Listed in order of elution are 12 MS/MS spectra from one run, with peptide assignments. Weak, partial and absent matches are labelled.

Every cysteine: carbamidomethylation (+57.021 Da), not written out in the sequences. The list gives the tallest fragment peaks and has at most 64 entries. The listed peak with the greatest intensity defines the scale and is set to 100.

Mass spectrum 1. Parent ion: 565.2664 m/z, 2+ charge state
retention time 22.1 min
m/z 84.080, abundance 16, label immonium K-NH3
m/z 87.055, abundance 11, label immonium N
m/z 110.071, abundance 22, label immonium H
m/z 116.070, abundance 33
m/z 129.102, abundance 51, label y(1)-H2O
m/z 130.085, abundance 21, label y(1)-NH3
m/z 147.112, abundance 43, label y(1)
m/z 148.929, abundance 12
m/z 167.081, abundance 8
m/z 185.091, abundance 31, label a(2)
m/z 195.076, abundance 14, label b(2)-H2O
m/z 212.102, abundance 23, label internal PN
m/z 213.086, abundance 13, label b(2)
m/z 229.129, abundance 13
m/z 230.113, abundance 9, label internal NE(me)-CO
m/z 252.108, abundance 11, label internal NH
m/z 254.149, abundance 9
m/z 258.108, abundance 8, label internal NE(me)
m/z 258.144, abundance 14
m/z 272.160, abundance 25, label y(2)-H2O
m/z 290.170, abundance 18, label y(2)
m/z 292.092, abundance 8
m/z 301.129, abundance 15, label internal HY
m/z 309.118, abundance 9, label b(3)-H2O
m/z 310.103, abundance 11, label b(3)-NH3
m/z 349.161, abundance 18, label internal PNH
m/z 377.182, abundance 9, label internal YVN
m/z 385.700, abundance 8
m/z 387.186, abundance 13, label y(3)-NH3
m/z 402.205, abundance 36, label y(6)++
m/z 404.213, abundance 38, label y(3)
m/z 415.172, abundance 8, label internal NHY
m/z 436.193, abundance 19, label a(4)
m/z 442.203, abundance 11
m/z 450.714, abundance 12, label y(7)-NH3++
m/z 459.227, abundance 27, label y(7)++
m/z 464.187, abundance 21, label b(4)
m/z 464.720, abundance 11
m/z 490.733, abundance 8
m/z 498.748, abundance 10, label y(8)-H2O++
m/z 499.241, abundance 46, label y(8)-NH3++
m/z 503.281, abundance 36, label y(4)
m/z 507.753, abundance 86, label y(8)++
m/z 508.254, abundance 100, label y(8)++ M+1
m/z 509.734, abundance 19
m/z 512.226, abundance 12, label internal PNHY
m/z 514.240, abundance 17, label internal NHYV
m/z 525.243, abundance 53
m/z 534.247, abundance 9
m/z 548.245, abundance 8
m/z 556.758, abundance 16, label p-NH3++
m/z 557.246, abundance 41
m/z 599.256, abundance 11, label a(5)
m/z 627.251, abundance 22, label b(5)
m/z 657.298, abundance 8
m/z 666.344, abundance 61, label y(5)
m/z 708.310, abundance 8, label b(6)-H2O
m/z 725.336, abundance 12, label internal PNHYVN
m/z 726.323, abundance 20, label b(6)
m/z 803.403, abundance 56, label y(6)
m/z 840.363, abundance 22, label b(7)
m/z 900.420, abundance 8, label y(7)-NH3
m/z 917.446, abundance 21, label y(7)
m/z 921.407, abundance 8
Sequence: DPNHYVNE(me)K
Certainty: 90%
Formula: C49H72N14O17 | Residues whose order the peaks leave open: none

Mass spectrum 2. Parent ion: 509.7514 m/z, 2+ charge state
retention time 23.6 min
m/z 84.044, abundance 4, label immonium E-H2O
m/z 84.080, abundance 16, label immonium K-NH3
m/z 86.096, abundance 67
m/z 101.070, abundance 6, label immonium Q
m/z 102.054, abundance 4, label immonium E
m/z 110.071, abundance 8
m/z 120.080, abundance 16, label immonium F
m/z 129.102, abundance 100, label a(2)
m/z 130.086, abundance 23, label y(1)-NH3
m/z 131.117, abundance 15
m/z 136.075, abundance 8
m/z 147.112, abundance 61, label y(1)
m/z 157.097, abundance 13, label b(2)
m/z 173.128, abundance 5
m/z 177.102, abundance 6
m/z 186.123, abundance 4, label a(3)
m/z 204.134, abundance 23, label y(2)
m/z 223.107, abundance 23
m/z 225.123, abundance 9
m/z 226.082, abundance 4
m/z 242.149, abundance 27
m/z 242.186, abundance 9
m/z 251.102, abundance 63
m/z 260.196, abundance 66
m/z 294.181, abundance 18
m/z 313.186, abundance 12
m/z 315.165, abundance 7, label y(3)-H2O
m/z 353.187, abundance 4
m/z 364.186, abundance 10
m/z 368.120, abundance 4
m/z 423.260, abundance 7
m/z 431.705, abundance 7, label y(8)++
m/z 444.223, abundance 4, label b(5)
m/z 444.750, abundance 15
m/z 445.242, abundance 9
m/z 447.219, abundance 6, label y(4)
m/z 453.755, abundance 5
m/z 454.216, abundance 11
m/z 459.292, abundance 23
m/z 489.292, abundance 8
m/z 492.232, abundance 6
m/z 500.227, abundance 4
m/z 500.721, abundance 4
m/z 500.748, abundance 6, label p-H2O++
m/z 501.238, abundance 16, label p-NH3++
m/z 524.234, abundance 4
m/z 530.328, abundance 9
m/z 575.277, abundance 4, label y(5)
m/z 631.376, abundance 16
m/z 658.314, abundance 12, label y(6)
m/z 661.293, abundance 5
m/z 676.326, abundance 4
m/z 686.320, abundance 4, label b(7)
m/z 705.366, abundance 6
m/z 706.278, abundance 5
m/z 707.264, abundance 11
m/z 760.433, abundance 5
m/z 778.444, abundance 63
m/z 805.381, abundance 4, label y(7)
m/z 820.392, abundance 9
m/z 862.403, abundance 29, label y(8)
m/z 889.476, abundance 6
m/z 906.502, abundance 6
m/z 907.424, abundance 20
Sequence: GVGFT(-h2o)QNEGK
Certainty: 90%
Formula: C44H67N13O15 | Residues whose order the peaks leave open: G1-V2

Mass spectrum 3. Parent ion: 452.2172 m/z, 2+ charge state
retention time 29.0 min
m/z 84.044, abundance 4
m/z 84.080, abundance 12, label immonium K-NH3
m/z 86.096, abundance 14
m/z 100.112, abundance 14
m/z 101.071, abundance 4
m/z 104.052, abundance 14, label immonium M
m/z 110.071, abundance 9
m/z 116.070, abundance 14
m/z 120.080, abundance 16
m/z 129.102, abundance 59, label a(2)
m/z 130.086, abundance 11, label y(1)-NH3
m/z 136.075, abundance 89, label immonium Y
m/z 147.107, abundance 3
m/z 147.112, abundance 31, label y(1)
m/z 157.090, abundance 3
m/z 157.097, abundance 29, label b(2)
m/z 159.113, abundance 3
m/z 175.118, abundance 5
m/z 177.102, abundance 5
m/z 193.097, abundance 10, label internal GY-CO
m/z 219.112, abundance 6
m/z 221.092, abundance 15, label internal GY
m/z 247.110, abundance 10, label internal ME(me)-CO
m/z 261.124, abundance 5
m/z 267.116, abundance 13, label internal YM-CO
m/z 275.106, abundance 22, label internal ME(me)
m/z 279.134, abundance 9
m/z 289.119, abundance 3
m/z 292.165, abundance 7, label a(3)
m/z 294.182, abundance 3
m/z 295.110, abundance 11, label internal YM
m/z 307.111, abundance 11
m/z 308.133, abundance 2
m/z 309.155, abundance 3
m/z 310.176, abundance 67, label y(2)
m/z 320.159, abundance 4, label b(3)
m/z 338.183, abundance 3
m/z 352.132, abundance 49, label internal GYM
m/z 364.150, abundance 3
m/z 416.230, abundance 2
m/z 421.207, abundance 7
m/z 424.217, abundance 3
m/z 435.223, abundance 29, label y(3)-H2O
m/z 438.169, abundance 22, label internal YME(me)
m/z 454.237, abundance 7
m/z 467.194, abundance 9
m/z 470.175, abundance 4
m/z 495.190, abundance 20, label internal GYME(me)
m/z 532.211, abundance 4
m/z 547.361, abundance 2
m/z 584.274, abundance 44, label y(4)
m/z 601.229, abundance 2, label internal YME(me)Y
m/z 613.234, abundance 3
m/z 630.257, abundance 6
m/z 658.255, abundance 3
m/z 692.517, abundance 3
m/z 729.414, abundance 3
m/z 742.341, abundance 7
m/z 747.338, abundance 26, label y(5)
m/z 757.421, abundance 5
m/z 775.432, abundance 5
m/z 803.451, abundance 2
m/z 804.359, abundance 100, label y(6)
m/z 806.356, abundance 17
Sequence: VGYME(me)YK
Certainty: 90%
Formula: C42H62N8O12S | Residues whose order the peaks leave open: M4-E5

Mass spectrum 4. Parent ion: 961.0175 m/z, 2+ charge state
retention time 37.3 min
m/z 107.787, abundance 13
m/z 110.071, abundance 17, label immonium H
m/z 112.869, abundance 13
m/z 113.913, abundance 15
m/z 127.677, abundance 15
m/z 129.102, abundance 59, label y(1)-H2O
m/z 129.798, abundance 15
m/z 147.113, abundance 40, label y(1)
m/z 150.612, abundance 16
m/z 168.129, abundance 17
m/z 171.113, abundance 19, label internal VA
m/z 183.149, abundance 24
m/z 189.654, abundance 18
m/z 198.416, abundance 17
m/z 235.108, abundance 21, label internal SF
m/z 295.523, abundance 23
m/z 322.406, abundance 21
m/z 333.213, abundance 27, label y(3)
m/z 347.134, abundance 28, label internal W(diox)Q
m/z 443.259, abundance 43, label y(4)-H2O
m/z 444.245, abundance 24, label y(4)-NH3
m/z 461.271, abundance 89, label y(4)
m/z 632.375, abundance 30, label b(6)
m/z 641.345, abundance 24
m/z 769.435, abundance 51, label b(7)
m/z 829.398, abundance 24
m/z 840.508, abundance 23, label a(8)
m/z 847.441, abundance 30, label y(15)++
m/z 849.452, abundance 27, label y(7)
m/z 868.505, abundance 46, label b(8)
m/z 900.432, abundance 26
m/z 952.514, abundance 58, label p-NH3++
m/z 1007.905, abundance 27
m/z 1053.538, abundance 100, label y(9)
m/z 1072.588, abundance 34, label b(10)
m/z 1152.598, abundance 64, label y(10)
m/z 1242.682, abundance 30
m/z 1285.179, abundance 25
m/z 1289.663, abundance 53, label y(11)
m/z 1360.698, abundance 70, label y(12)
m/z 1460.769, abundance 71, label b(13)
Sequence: KVSFVAHVGFLGW(diox)QSVK
Certainty: 90%
Formula: C91H137N23O23 | Residues whose order the peaks leave open: K1-V2, S3-V5, G9-F10, L11-W13, S15-V16

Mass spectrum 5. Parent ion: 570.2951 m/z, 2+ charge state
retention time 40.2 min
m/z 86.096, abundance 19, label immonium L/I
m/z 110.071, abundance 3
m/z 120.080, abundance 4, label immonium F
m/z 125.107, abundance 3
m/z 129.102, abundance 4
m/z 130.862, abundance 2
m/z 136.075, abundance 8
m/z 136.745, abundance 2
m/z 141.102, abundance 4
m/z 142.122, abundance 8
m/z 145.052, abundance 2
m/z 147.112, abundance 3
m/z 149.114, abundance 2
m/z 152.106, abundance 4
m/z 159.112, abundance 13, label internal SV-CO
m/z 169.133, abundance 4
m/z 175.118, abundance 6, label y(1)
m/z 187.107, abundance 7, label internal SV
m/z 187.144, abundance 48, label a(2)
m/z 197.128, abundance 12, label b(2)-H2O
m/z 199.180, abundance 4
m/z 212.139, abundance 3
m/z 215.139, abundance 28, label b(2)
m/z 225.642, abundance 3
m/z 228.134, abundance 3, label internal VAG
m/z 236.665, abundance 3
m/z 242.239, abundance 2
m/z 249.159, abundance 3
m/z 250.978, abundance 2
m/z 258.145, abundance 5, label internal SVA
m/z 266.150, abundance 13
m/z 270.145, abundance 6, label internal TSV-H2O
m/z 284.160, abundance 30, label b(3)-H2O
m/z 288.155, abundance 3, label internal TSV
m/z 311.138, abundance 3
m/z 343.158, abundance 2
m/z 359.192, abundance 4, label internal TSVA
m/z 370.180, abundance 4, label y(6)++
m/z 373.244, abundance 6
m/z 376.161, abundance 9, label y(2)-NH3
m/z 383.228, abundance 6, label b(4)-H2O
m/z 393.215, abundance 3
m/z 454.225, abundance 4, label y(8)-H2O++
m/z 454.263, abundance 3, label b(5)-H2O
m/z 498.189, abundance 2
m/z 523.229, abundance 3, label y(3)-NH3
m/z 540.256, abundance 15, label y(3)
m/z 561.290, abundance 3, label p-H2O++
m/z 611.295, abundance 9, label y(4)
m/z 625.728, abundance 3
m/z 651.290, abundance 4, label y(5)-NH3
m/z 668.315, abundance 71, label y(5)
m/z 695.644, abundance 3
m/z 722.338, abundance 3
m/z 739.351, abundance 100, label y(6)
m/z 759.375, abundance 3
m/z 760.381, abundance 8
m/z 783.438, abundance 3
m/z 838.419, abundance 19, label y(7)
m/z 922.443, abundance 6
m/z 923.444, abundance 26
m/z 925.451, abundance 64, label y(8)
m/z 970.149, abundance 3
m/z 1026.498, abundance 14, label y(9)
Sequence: LTSVAGAFW(diox)R
Certainty: 90%
Formula: C52H78N14O15 | Protein match: Threonine--tRNA ligase (thrS, A0A0S3UHV0) | Residues: 199-208 | Residues whose order the peaks leave open: F8-W9

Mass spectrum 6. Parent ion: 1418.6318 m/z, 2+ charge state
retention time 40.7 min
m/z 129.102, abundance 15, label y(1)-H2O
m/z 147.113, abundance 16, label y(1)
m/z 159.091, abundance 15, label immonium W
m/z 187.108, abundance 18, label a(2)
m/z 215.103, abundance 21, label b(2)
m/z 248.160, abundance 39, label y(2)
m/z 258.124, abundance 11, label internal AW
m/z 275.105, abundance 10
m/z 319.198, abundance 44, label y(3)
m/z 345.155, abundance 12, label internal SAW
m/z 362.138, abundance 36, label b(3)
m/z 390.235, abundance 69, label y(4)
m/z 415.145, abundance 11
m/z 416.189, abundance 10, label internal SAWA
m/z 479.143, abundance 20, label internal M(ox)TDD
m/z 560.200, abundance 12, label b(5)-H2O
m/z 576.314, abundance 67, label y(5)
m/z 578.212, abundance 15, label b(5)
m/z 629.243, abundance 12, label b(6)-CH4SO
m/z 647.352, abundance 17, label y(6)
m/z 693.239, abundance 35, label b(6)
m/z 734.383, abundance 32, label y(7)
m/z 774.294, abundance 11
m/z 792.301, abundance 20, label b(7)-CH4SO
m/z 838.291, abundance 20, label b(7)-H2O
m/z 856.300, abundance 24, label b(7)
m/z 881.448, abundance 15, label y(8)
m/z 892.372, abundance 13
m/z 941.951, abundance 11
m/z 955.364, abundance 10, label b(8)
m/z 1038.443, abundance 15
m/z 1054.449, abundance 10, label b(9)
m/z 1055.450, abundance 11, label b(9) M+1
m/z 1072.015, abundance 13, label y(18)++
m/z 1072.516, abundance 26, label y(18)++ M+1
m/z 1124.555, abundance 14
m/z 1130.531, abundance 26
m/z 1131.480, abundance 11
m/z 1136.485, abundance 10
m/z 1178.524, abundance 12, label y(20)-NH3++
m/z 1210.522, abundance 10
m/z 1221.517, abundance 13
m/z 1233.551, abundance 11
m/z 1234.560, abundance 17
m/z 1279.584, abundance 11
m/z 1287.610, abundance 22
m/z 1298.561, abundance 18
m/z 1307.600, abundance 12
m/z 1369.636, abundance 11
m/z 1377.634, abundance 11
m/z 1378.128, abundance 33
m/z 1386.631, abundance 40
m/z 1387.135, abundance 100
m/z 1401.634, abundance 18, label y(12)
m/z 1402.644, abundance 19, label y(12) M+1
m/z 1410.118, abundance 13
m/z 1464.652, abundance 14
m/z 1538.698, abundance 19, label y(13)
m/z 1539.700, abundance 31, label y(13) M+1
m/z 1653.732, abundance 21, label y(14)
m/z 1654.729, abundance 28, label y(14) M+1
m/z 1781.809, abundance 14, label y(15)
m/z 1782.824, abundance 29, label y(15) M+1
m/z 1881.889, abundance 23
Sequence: DVM(ox)TDDYVVKDHDYNQFSAWAATK selected as M+1
Certainty: 95%
Formula: C125H179N31O43S | Protein match: RagB/SusD family nutrient uptake outer membrane protein (CUB97_06185, A0A2M8M9H4) | Residues: 80-103 | Residues whose order the peaks leave open: D1-V2, T4-D5, D13-Q16

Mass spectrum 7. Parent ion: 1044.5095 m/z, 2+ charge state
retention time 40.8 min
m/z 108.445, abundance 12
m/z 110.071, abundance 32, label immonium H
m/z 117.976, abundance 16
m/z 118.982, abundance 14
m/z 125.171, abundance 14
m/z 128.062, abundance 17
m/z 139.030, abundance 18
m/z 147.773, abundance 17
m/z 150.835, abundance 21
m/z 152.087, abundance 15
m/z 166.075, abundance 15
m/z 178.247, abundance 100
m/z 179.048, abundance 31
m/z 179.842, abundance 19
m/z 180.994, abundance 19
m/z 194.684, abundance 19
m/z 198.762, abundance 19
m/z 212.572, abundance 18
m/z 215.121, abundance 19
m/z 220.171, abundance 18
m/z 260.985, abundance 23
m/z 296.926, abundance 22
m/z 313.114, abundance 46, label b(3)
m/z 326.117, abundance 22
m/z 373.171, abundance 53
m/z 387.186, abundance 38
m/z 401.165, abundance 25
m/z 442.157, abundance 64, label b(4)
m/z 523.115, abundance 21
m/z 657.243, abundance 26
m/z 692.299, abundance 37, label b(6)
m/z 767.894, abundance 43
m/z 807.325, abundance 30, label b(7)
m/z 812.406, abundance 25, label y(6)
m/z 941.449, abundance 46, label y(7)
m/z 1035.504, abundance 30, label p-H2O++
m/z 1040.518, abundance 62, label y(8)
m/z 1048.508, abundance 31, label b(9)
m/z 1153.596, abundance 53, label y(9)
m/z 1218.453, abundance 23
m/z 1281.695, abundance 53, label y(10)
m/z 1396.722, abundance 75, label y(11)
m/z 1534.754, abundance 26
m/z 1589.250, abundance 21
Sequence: (pyro)-ESNELHDKLVENVNYFR
Certainty: 70%

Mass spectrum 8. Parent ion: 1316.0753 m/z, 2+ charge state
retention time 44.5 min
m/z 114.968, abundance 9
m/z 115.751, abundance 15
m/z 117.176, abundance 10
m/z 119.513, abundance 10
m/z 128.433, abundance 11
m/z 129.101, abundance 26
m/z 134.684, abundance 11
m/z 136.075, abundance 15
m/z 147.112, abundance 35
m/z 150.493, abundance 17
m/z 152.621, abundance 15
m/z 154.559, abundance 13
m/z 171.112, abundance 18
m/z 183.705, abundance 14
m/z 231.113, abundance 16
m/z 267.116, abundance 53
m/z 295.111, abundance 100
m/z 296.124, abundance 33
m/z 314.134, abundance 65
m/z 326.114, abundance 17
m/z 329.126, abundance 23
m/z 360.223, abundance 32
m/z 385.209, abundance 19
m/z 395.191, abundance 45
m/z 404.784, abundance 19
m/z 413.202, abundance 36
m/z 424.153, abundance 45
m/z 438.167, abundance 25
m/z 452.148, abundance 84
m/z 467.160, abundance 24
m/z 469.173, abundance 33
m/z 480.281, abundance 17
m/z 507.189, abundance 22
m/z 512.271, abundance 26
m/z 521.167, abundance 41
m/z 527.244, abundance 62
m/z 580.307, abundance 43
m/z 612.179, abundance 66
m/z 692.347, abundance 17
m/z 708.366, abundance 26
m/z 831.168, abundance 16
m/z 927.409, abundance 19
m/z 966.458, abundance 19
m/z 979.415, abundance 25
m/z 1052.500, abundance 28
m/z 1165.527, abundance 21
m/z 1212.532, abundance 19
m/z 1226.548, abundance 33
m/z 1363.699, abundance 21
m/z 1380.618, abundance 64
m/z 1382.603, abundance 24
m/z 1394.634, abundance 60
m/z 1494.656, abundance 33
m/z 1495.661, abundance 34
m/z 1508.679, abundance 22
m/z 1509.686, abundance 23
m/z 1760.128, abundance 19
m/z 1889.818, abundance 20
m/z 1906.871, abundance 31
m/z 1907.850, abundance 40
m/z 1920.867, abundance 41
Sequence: none found

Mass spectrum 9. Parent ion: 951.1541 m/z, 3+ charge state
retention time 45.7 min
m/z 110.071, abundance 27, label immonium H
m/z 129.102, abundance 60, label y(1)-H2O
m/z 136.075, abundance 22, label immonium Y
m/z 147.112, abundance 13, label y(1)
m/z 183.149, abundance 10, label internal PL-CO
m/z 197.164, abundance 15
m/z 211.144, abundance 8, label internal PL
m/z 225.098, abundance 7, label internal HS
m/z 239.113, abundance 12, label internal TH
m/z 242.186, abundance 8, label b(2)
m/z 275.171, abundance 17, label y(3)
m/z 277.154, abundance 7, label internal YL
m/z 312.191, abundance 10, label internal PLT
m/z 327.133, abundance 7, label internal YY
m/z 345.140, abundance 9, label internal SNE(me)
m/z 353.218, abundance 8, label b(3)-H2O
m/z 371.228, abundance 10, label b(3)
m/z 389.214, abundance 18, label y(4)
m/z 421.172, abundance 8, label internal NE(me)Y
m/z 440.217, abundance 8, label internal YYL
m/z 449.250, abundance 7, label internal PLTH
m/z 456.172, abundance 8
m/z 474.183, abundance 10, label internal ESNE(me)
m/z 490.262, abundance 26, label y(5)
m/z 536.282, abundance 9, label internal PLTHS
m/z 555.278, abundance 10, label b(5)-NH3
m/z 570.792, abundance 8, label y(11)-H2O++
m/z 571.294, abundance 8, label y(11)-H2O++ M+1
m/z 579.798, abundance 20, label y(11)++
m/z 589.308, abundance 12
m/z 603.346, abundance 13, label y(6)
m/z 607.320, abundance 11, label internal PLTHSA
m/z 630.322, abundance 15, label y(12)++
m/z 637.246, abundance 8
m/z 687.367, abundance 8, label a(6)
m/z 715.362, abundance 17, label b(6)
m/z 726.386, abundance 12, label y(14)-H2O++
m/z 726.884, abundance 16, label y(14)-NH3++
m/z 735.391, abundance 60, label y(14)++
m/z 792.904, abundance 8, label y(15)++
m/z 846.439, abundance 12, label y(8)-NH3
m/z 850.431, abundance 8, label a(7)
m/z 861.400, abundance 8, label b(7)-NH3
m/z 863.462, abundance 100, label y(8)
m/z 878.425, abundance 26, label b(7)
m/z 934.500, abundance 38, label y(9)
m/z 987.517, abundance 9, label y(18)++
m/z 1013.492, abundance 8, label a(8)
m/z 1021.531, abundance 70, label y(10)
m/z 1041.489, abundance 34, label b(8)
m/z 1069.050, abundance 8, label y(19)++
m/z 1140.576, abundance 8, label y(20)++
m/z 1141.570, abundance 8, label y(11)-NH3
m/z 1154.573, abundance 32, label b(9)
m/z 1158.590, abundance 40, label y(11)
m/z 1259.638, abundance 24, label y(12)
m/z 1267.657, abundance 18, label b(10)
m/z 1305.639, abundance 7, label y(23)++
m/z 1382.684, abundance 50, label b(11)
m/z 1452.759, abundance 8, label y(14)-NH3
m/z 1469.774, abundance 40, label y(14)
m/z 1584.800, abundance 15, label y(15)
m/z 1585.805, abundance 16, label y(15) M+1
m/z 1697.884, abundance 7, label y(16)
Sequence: KIESNE(me)YYLIDPLTHSAPYLTNGAK
Certainty: 90%
Formula: C130H199N31O41 | Residues whose order the peaks leave open: K1-I2, S4-N5, P12-L13, P18-Y19, G23-A24

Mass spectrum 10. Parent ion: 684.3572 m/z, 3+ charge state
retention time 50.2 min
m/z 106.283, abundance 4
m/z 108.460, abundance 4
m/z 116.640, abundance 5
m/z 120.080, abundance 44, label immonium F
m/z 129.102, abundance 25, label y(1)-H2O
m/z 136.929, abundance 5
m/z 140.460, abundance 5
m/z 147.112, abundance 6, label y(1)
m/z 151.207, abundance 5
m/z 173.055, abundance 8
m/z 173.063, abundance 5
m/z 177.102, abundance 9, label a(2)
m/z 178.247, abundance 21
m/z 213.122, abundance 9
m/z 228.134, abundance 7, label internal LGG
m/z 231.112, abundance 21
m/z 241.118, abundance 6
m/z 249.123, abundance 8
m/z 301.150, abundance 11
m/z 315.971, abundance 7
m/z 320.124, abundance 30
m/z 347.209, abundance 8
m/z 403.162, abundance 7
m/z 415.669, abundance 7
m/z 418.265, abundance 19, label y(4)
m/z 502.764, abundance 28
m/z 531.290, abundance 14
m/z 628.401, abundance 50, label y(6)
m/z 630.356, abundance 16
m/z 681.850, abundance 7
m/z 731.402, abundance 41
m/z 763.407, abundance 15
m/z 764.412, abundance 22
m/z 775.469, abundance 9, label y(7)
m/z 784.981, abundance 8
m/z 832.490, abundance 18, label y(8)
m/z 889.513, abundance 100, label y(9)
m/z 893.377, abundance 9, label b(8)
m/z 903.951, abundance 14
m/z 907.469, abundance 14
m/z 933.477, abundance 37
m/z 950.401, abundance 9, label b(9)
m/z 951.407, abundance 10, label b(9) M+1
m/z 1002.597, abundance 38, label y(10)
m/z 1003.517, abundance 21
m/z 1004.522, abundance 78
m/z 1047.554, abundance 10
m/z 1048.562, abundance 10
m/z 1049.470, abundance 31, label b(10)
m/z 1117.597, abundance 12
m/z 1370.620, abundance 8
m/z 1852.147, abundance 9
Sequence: GFKDCLGN(deam)GVLGGFPITGLK
Certainty: 80%

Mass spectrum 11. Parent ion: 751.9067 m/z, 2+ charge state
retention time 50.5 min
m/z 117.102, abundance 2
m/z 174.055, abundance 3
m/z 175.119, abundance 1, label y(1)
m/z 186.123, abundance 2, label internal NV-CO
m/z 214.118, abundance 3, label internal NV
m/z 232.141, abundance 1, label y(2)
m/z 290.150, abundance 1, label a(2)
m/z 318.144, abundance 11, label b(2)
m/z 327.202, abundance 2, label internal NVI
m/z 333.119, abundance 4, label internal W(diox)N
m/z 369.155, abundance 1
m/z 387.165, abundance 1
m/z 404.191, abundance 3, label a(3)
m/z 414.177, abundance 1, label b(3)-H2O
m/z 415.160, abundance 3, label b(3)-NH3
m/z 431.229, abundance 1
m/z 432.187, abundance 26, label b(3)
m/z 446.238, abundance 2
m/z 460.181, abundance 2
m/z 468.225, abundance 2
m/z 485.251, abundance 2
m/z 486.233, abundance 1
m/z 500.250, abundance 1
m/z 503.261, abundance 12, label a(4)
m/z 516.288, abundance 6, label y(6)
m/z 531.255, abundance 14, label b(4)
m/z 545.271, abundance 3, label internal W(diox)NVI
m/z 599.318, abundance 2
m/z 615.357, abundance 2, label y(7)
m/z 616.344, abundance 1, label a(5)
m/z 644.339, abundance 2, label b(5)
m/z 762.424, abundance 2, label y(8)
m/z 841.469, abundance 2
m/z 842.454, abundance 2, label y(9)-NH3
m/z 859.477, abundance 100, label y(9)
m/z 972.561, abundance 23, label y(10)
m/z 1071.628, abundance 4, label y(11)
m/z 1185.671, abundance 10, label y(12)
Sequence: VW(diox)NVIPFVGAGVGR
Certainty: 90%
Formula: C70H107N19O18 | Residues whose order the peaks leave open: V1-W2, G9-V12

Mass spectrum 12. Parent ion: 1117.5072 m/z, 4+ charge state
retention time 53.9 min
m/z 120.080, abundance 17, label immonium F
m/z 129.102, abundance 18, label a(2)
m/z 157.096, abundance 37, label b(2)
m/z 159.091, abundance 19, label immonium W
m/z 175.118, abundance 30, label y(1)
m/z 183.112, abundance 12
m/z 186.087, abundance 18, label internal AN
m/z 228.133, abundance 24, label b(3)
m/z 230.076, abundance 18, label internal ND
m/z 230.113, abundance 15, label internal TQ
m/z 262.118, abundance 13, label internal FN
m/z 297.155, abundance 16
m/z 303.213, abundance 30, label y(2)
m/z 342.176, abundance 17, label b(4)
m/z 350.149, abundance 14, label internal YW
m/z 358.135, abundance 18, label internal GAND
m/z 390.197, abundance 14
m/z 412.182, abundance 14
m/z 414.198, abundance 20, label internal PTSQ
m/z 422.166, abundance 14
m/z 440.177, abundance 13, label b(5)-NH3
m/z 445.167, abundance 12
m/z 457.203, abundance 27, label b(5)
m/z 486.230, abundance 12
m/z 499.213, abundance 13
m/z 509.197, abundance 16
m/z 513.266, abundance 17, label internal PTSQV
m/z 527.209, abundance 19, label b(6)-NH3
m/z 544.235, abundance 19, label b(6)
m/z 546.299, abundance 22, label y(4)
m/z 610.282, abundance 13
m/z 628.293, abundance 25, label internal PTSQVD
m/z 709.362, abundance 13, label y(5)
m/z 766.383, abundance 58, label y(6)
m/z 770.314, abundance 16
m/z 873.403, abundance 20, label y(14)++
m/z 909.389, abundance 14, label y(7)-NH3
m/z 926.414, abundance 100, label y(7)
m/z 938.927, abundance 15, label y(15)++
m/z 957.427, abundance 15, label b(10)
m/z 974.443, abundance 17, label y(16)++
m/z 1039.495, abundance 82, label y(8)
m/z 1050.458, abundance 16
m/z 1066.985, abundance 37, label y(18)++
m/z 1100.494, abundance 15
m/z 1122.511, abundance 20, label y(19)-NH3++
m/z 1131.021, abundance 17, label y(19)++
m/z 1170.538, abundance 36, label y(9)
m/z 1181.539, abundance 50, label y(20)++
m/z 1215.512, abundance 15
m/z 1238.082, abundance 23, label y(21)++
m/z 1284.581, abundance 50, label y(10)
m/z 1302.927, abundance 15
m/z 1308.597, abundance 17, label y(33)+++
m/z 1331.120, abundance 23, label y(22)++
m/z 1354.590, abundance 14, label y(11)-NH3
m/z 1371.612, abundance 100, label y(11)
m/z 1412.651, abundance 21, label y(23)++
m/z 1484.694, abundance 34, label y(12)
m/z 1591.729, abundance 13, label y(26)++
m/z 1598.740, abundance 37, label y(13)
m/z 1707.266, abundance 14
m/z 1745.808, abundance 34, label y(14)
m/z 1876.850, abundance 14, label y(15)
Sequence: VGANDSPTSQVDNDN(deam)KYWITQGQAMFNLSNMLCGYNEKR
Certainty: 60%
Alternative assignments: VGANDSPTSQVDN(deam)DNKYWITQGQAMFNLSNMLCGYNEKR - 20%; VGANDSPTSQVDNDNKYWITQGQAMFNLSNMLCGYNEKR selected as M+1 - 5%
Deamidation and a 13C precursor both add about 1 Da.
Protein match: Cell envelope biogenesis protein OmpA (CLI71_03595, A0A2A6EGI4) | Residues: 95-133

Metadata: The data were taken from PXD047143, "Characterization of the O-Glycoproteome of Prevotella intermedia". The analysed material came from Prevotella intermedia ATCC 25611 = DSM 20706. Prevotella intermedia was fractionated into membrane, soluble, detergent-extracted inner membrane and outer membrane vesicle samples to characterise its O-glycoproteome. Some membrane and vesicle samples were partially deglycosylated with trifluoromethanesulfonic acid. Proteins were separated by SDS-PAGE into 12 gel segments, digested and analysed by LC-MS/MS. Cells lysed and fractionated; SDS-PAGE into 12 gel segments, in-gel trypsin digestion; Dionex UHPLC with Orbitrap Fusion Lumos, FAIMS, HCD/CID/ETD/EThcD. The sample: strain: ATCC 25611. Protein cleavage by trypsin. MS used: Orbitrap Fusion Lumos.